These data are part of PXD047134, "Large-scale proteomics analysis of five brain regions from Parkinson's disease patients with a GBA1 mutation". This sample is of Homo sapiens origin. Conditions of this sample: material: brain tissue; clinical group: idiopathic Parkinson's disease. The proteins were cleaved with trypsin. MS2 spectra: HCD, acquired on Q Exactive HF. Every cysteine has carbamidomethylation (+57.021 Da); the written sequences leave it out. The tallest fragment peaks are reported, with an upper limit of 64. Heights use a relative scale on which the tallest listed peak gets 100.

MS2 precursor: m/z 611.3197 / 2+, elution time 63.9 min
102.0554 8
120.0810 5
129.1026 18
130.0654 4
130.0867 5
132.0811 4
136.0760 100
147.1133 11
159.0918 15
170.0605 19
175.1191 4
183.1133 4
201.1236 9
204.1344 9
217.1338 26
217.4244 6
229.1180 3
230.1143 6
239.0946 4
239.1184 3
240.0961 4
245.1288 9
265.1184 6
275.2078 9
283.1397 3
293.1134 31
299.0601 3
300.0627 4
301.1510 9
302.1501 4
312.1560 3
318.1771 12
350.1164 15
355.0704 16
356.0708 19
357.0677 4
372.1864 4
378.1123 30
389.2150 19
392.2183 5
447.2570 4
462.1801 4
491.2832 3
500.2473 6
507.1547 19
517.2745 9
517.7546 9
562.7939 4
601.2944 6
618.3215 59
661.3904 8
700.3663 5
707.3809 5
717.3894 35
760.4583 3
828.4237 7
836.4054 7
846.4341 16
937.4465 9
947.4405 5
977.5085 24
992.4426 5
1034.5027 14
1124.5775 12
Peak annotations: 147.1133 = y1 +K, 275.2078 = y2 +K, 447.2570 = y4 +GD, 661.3904 = y6 +TL, 760.4583 = y7 +V, 977.5085 = y9 +GC, 1124.5775 = y10 +F, 562.7939 = y10 2+, 245.1288 = b2 +PF, 302.1501 = b3 +G, 462.1801 = b4 +C, 947.4405 = b9, 129.1026 = y1-H2O, 130.0867 = y1-NH3, 217.1338 = a2, 120.0810 = imm. F
Candidate sequences:
- PFGCVTLGDKK, 99%
Modified residues: only the fixed ones
Theoretical neutral mass: 1220.6223 Da
Bond coverage: 8 of 10
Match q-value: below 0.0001
Protein: CaM kinase-like vesicle-associated protein (CAMKV, Q8NCB2)
Organism: Homo sapiens
Measured neutral mass: 1220.625 Da
Order taken from the database: T6-L7, G8-D9
Further peaks fit a co-eluting peptide: WPTETDVSSAK/2 at m/z 610.79, with 491.2832 = y5, 836.4054 = y8, 937.4465 = y9, 1034.5027 = y10